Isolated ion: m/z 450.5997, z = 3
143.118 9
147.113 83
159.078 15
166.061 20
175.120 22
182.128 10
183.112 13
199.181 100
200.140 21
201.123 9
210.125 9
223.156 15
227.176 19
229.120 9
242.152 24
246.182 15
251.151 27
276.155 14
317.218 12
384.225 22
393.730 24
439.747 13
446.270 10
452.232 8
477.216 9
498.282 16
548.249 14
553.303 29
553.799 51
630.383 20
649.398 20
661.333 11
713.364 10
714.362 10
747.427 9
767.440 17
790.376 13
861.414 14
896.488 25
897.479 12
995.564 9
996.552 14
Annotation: 147.113 y1, 246.182 y2, 317.218 y3, 630.383 y6, 767.440 y7, 384.225 y7++, 896.488 y8, 995.564 y9, 498.282 y9++, 227.176 b2, 553.303 y10-H2O++, 553.799 y10-NH3++, 199.181 a2, 201.123 VE-CO internal, 229.120 VE internal, 242.152 LQ internal
Best hit: LLQVEHALEAVK
Assignment confidence: confident, 99%
Mods: none | Formula: C61H104N16O18 | Theoretical neutral mass: 1348.7715 Da | Cleavages seen: 8 of 11 | Observed mass: 1348.777 Da | Residues whose order the peaks leave open: A7-E9

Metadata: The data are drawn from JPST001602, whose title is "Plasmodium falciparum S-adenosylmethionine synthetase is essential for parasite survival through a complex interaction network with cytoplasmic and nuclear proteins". Sample details: organism: Plasmodium falciparum; strain: NF54; extract: streptavidin pull-down of biotinylated proteins; method: nanoLC-MS/MS Orbitrap Exploris 480 DDA positive mode. Proteolysis was carried out with trypsin. Fragmentation: HCD.